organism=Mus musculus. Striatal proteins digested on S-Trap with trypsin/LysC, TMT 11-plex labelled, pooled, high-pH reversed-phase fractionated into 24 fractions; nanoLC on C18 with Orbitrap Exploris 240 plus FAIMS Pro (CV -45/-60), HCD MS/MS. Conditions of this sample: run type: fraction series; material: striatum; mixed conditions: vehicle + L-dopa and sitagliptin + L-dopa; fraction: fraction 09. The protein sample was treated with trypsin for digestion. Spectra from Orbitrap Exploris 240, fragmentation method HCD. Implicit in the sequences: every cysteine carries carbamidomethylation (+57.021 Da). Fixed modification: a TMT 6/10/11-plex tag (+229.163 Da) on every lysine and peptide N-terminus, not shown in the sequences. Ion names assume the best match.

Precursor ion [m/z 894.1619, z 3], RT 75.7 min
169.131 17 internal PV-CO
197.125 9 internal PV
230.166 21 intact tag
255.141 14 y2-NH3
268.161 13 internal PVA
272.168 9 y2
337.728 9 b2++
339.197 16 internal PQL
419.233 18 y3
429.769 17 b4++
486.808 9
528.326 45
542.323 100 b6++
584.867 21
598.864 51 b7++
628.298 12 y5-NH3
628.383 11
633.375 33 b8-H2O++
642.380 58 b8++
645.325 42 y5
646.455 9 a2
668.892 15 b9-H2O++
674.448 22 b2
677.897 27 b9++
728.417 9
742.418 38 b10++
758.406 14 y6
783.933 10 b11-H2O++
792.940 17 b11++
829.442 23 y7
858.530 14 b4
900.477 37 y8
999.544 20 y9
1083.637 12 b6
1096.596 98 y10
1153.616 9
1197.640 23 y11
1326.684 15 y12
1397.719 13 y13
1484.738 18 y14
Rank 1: SKPSPQLSAETPVAALPEFPR
How sure: high, 99%
Modified residues: only the fixed ones
Formula: C116[13C]8H200N28[15N]2O35
Backbone bonds with an ion: 15 of 20
Protein match: Tensin-1 (Tns1, E9Q0S6)
Position in protein: 844-864
Precursor neutral mass: 2679.464 Da
Order not fixed by the main ion series: S1-K2, P3-S4, P5-Q6, P17-E18, P20-R21